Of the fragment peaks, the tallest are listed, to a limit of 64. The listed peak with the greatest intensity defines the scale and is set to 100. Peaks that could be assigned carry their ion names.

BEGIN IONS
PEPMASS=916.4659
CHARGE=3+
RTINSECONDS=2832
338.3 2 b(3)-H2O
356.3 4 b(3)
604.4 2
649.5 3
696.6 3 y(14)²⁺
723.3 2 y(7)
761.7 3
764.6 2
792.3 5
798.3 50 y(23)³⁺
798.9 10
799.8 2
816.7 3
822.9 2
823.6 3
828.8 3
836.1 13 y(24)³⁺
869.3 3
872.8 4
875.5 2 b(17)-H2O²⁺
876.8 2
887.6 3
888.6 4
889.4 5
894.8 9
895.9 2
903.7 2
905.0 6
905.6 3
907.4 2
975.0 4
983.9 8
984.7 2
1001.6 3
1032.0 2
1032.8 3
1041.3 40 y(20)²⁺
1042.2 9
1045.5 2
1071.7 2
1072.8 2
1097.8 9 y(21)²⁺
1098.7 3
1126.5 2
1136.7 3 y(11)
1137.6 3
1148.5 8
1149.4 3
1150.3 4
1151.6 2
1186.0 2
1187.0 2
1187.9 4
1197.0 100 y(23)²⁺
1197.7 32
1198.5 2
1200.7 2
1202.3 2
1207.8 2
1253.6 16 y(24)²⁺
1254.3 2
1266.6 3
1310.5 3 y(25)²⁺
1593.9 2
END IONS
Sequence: QNLPTIDQTSEEALAGVEKGAYVVSK 0.99
Formula: C119H195N31O43
Theoretical neutral mass: 2746.4025 Da
Precursor mass error: -9.7 ppm
Share of listed intensity explained: 55%
Bonds covered: 8 of 25
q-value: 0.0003
Organism: Bacillus subtilis
Order not fixed by the main ion series: P4-T5, D7-E12, A13-A15, G16-K19, G20-K26

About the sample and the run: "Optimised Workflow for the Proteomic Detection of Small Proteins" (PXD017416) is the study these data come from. Sample organism: Bacillus subtilis subsp. subtilis str. 168. Experimental condition: strain: 168 trp+; material: cells (intracellular proteins); extract: Arg-C digest; method: LTQ Orbitrap Elite, CID. The spectra were recorded with CID fragmentation. Low-resolution MS/MS; allow 0.5 m/z on fragment masses.